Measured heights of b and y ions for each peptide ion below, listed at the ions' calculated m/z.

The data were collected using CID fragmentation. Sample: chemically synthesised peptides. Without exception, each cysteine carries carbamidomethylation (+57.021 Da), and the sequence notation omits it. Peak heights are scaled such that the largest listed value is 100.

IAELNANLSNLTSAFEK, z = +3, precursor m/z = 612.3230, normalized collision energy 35
• 795.4247[100] <y7>
• 726.3781[74] <b7>
• 825.9203[63] <y15 2+>
• 682.3406[54] <y6>
• 581.2930[48] <y5>
• 427.2551[47] <b4>
• 839.4622[43] <b8>
• 541.2980[38] <b5>
• 555.2955[38] <y10 2+>
• 314.1711[33] <b3>
• 909.4677[24] <y8>
• 761.3990[23] <y14 2+>
• 498.7535[22] <y9 2+>
• 861.4388[22] <y16 2+>
• 185.1284[21] <b2>
• 926.4942[21] <b9>
• 996.4996[19] <y9>
• 455.2375[19] <y8 2+>
• 704.8570[15] <y13 2+>
• 494.2609[14] <y4>
• 1040.5371[14] <b10>
• 276.1554[10] <y2>
• 423.2238[8] <y3>
• 398.2160[7] <y7 2+>
• 291.1501[7] <y5 2+>
• 1109.5837[5] <y10>
• 212.1155[3] <y3 2+>
• 1153.6212[1] <b11>
• 1341.7009[1] <b13>
• 1294.6637[1] <y12>
• 1223.6266[1] <y11>

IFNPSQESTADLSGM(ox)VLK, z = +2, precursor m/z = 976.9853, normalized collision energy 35
• 789.8876[100] <y15 2+>
• 846.9091[50] <y16 2+>
• 1578.7679[42] <y15>
• 1137.5820[37] <y11>
• 1266.6246[31] <y12>
• 878.4652[27] <y8>
• 949.5023[25] <y9>
• 650.3542[19] <y6>
• 1050.5499[18] <y10>
• 763.4382[17] <y7>
• 816.3887[15] <b7>
• 563.3221[10] <y5>
• 1303.6165[8] <b12>
• 1394.6832[8] <y13>
• 687.3461[8] <b6>
• 1190.5323[8] <b11>
• 1075.5055[7] <b10>
• 903.4207[6] <b8>
• 375.2027[6] <b3>
• 920.4433[6] <y17 2+>
• 1806.8578[5] <b17>
• 1390.6486[5] <b13>
• 1481.7152[5] <y14>
• 1693.7738[5] <b16>
• 1004.4683[4] <b9>
• 1692.8109[3] <y16>
• 1594.7053[3] <b15>
• 359.2653[2] <y3>
• 741.3613[2] <y14 2+>
• 559.2875[2] <b5>
• 472.2554[1] <b4>
• 506.3007[1] <y4>
• 475.2548[1] <y9 2+>
• 1447.6699[1] <b14>
• 569.2946[1] <y11 2+>
• 633.8159[1] <y12 2+>

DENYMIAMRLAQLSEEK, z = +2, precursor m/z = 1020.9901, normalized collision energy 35
• 963.4766[100] <y16 2+>
• 1275.6726[52] <y11>
• 1549.7501[44] <b13>
• 1308.6075[44] <b11>
• 1436.6661[42] <b12>
• 1765.8247[28] <b15>
• 492.2300[25] <y4>
• 1388.7566[25] <y12>
• 898.9553[24] <y15 2+>
• 605.3141[19] <y5>
• 1204.6354[19] <y10>
• 1237.5704[18] <b10>
• 1124.4863[17] <b9>
• 1073.5950[17] <y9>
• 804.4098[15] <y7>
• 1894.8673[13] <b16>
• 1636.7822[13] <b14>
• 522.1830[12] <b4>
• 917.4938[12] <y8>
• 1519.7971[12] <y13>
• 733.3727[11] <y6>
• 841.9338[11] <y14 2+>
• 653.2236[9] <b5>
• 766.3076[6] <b6>
• 359.1198[6] <b3>
• 760.4022[5] <y13 2+>
• 694.8820[4] <y12 2+>
• 837.3447[4] <b7>
• 405.1980[3] <y3>
• 775.3787[3] <b13 2+>
• 718.8367[2] <b12 2+>
• 459.2505[2] <y8 2+>
• 883.4160[2] <b15 2+>
• 654.8074[2] <b11 2+>
• 638.3399[2] <y11 2+>
• 818.8947[1] <b14 2+>
• 947.9373[1] <b16 2+>
• 1682.8605[1] <y14>
• 619.2888[1] <b10 2+>
• 537.3011[1] <y9 2+>
• 1796.9033[1] <y15>

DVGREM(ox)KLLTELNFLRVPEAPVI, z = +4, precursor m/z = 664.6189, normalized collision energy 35
• 1016.0564[100] <b17 2+>
• 625.3555[54] <y6>
• 809.1018[52] <b21 3+>
• 644.8319[50] <b11 2+>
• 328.2231[43] <y3>
• 966.5222[24] <b16 2+>
• 1164.6227[12] <b20 2+>
• 758.3954[11] <b13 2+>
• 888.4717[10] <b15 2+>
• 651.3908[9] <y17 3+>
• 701.3740[8] <b12 2+>
• 724.4240[7] <y7>
• 710.0576[7] <b18 3+>
• 399.2602[6] <y4>
• 554.9555[6] <b14 3+>
• 831.9296[6] <b14 2+>
• 880.5251[5] <y8>
• 799.4510[4] <y14 2+>
• 1129.1041[4] <b19 2+>
• 473.2448[4] <b8 2+>
• 580.3106[4] <b10 2+>
• 529.7868[4] <b9 2+>
• 570.8424[3] <y10 2+>
• 505.9327[3] <b13 3+>
• 231.1703[3] <y2>
• 528.3028[2] <y5>
• 847.4805[2] <y22 3+>
• 993.6091[2] <y9>
• 497.3082[2] <y9 2+>
• 557.2678[2] <b5>
• 795.4505[1] <y20 3+>
• 743.4168[1] <y19 3+>
• 700.4026[1] <y18 3+>
• 912.5351[1] <y16 2+>
• 814.4577[1] <y21 3+>
• 215.1026[1] <b2>
• 592.6502[1] <b15 3+>
• 945.4822[1] <b8>
• 428.2252[1] <b4>
• 704.3032[1] <b6>
• 353.5269[1] <b9 3+>
• 1058.5663[1] <b9>
• 1140.6776[1] <y10>
• 1192.6721[1] <y20 2+>
• 279.1375[1] <b5 2+>
• 1114.6216[1] <y19 2+>
• 430.2237[1] <b11 3+>
• 976.5826[1] <y17 2+>
• 315.8323[1] <b8 3+>
• 1064.5828[1] <b18 2+>
• 278.1376[1] <b7 3+>
• 1270.7170[1] <y22 2+>
• 1050.1003[1] <y18 2+>
• 1159.6140[1] <b10>
• 1662.8519[1] <b14>
• 1262.6832[1] <b22 2+>
• 272.1241[1] <b3>

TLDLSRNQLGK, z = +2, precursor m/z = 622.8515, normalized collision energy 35
• 458.2722[100] <y8 2+>
• 1041.5687[67] <b9>
• 515.7856[55] <y9 2+>
• 1030.5640[44] <y9>
• 802.4530[38] <y7>
• 1098.5902[33] <b10>
• 928.4847[32] <b8>
• 330.1660[28] <b3>
• 559.3198[24] <y5>
• 204.1343[19] <y2>
• 915.5370[17] <y8>
• 572.3276[17] <y10 2+>
• 317.2183[14] <y3>
• 215.1390[12] <b2>
• 715.4210[12] <y6>
• 686.3832[11] <b6>
• 800.4261[9] <b7>
• 464.7460[8] <b8 2+>
• 521.2880[3] <b9 2+>
• 443.2500[3] <b4>
• 401.7301[2] <y7 2+>
• 445.2769[2] <y4>
• 549.7988[2] <b10 2+>
• 530.2820[2] <b5>
• 358.2141[1] <y6 2+>
• 400.7167[1] <b7 2+>
• 343.6952[1] <b6 2+>
• 1143.6481[1] <y10>
• 280.1635[1] <y5 2+>

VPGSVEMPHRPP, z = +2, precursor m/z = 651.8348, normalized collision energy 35
• 603.3362[100] <y5>
• 602.3006[86] <y11 2+>
• 1090.5463[52] <b10>
• 734.3766[30] <y6>
• 863.4193[29] <y7>
• 553.7742[23] <y10 2+>
• 700.3334[22] <b7>
• 545.7767[16] <b10 2+>
• 213.1234[14] <y2>
• 934.4451[14] <b9>
• 1106.5411[13] <y10>
• 369.2245[12] <y3>
• 569.2930[12] <b6>
• 594.3032[11] <b11 2+>
• 962.4877[9] <y8>
• 525.2635[7] <y9 2+>
• 341.1819[6] <b4>
• 506.2834[6] <y4>
• 440.2504[6] <b5>
• 1049.5197[3] <y9>
• 481.7475[3] <y8 2+>
• 367.6920[2] <y6 2+>
• 254.1499[2] <b3>
• 797.3862[2] <b8>
• 1203.5939[1] <y11>
• 432.2133[1] <y7 2+>
• 197.1284[1] <b2>
• 1187.5990[1] <b11>

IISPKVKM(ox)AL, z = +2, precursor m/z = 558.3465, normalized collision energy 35
• 445.2624[100] <y8 2+>
• 889.5176[52] <y8>
• 802.4855[34] <y7>
• 501.8044[28] <y9 2+>
• 492.7992[17] <b9 2+>
• 227.1754[17] <b2>
• 314.2074[11] <b3>
• 766.5186[10] <b7>
• 478.2694[9] <y4>
• 401.7464[9] <y7 2+>
• 638.4236[5] <b6>
• 350.1744[4] <y3>
• 577.3378[3] <y5>
• 705.4327[3] <y6>
• 353.2200[3] <y6 2+>
• 457.2806[3] <b8 2+>
• 1002.6016[2] <y9>
• 539.3552[1] <b5>
• 289.1725[1] <y5 2+>
• 203.1390[1] <y2>
• 913.5540[1] <b8>
• 984.5911[1] <b9>
• 383.7629[1] <b7 2+>
• 411.2602[1] <b4>
• 270.1812[1] <b5 2+>
• 319.7154[1] <b6 2+>

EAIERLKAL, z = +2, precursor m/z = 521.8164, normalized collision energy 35
• 456.2691[100] <b8 2+>
• 913.5829[22] <y8>
• 421.7766[15] <y7 2+>
• 457.2951[14] <y8 2+>
• 840.4938[14] <b7>
• 729.4617[10] <y6>
• 203.1390[9] <y2>
• 911.5309[8] <b8>
• 712.3988[8] <b6>
• 444.3181[8] <y4>
• 420.7505[8] <b7 2+>
• 842.5458[7] <y7>
• 600.4191[6] <y5>
• 201.0870[6] <b2>
• 331.2340[4] <y3>
• 599.3148[4] <b5>
• 300.7132[3] <y5 2+>
• 365.2345[2] <y6 2+>
• 314.1711[2] <b3>
• 300.1610[1] <b5 2+>

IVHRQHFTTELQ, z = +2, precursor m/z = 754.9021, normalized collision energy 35
• 681.8675[100] <b11 2+>
• 625.3254[99] <b10 2+>
• 918.5057[24] <b7>
• 771.4373[21] <b6>
• 648.8258[17] <y10 2+>
• 738.3668[9] <y6>
• 634.3784[8] <b5>
• 875.4258[6] <y7>
• 1249.6437[6] <b10>
• 591.2985[5] <y5>
• 1019.5533[5] <b8>
• 560.8041[5] <b9 2+>
• 510.2803[4] <b8 2+>
• 698.3600[4] <y11 2+>
• 506.3198[4] <b4>
• 1159.5854[4] <y9>
• 260.1605[4] <y2>
• 1362.7277[3] <b11>
• 490.2508[3] <y4>
• 459.7565[3] <b7 2+>
• 350.2187[2] <b3>
• 1296.6444[2] <y10>
• 1120.6011[1] <b9>
• 1003.4843[1] <y8>
• 389.2031[1] <y3>
• 580.2964[1] <y9 2+>
• 386.2223[1] <b6 2+>
• 502.2458[1] <y8 2+>
• 213.1598[1] <b2>
• 1395.7128[1] <y11>

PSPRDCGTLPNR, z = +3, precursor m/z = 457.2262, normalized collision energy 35
• 593.2933[100] <y10 2+>
• 636.8093[15] <y11 2+>
• 386.2146[12] <y3>
• 185.0921[5] <b2>
• 436.1900[4] <b8 2+>
• 277.1401[4] <b5 2+>
• 492.7320[4] <b9 2+>
• 499.2987[2] <y4>
• 817.3985[2] <y7>
• 193.6110[1] <y3 2+>
• 409.2029[1] <y7 2+>
• 553.2729[1] <b5>
• 600.3464[1] <y5>
• 657.3679[1] <y6>
• 871.3727[1] <b8>
• 357.1554[1] <b6 2+>
• 544.7669[1] <y9 2+>
• 175.1190[1] <y1>
• 984.4567[1] <b9>
• 250.1530[1] <y4 2+>
• 598.2798[1] <b11 2+>
• 770.3250[1] <b7>
• 289.1619[1] <y2>
• 385.6661[1] <b7 2+>
• 713.3035[1] <b6>
• 932.4254[1] <y8>
• 219.6266[1] <b4 2+>
• 329.1876[1] <y6 2+>
• 466.7164[1] <y8 2+>
• 541.2584[1] <b10 2+>
• 438.2459[1] <b4>
• 145.0846[1] <y2 2+>

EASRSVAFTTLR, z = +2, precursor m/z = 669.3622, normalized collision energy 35
• 604.8409[100] <y11 2+>
• 894.5043[37] <y8>
• 708.4039[31] <y6>
• 637.3668[27] <y5>
• 1163.6055[20] <b11>
• 807.4723[17] <y7>
• 490.2984[12] <y4>
• 848.4261[12] <b8>
• 1050.5215[11] <b10>
• 1050.6055[11] <y9>
• 949.4738[9] <b9>
• 701.3577[8] <b7>
• 444.2201[8] <b4>
• 630.3206[6] <b6>
• 569.3224[6] <y10 2+>
• 531.2521[4] <b5>
• 525.7643[4] <b10 2+>
• 525.8063[4] <y9 2+>
• 389.2507[3] <y3>
• 288.1190[3] <b3>
• 288.2030[3] <y2>
• 424.7167[1] <b8 2+>
• 582.3064[1] <b11 2+>
• 1137.6375[1] <y10>
• 475.2405[1] <b9 2+>
• 1208.6746[1] <y11>
• 351.1825[1] <b7 2+>
• 201.0870[1] <b2>

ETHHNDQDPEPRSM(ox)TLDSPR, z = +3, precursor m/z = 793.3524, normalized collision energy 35
• 701.3432[100] <y12 2+>
• 977.3708[24] <b8>
• 588.2955[17] <y10 2+>
• 772.3297[10] <b13 2+>
• 359.2037[7] <y3>
• 1010.4267[5] <b17 2+>
• 937.4209[3] <y16 2+>
• 822.8859[3] <y14 2+>
• 734.2852[3] <b6>
• 880.3994[2] <y15 2+>
• 1203.4661[2] <b10>
• 862.3438[1] <b7>
• 368.1565[1] <b3>
• 619.2583[1] <b5>
• 602.2367[1] <b10 2+>
• 489.1890[1] <b8 2+>
• 505.2154[1] <b4>
• 1053.9427[1] <b18 2+>
• 688.3624[1] <y6>
• 587.3148[1] <y5>
• 272.1717[1] <y2>
• 1401.6791[1] <y12>
• 652.8168[1] <y11 2+>
• 537.7154[1] <b9 2+>
• 539.7691[1] <y9 2+>
• 1175.5837[1] <y10>
• 461.7186[1] <y8 2+>
• 253.1113[1] <b4 2+>
• 474.2307[1] <y4>
• 922.4299[1] <y8>

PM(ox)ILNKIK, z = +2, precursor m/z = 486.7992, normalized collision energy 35
• 728.5029[100] <y6>
• 245.0954[56] <b2>
• 826.4855[54] <b7>
• 615.4188[47] <y5>
• 713.4014[33] <b6>
• 358.1795[24] <b3>
• 502.3347[20] <y4>
• 438.2728[19] <y7 2+>
• 413.7464[18] <b7 2+>
• 260.1969[15] <y2>
• 471.2636[15] <b4>
• 875.5383[14] <y7>
• 147.1128[12] <y1>
• 585.3065[8] <b5>
• 388.2918[7] <y3>
• 357.2044[5] <b6 2+>
• 364.7551[2] <y6 2+>
• 308.2130[1] <y5 2+>